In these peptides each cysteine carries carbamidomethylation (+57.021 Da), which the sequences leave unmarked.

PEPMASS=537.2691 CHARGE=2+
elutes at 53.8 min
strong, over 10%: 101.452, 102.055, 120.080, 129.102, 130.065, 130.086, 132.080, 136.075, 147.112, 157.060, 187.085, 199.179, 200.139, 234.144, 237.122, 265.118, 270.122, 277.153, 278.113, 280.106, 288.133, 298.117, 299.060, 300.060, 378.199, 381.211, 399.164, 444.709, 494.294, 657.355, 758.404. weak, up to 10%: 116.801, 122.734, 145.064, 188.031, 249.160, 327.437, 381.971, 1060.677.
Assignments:
a1: 102.06
imm(F): 120.08
y1-H2O: 129.10
y1-NH3: 130.09
imm(Y): 136.08
y1: 147.11
y2: 234.14
int(TY-CO): 237.12
int(YI-CO): 249.16
int(TY): 265.12
int(YI): 277.15
a2: 288.13
b2-H2O: 298.12
int(TYI): 378.20
y3: 381.21
b3-H2O: 399.16
y4: 494.29
y5: 657.36
y6: 758.40
Proposed sequence: EWTYIFSK
Conf.: 99%
Elemental formula: C53H72N10O14
Precursor error: +0.7 ppm
Share of listed intensity explained: 59%
Bond coverage: 6 of 7
From protein: Nck-associated protein 1 homolog isoform X2 (LOC116294716, A0A6P8I037)
Residues: 1210-1217
Neutral mass: 1072.524 Da

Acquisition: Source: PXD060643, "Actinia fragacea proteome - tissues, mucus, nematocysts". Organism: Actinia fragacea. Recorded for this sample: extract: SDT buffer protein extract, trypsin digest. Peptides were produced with trypsin as the protease. Measured on Q Exactive HF.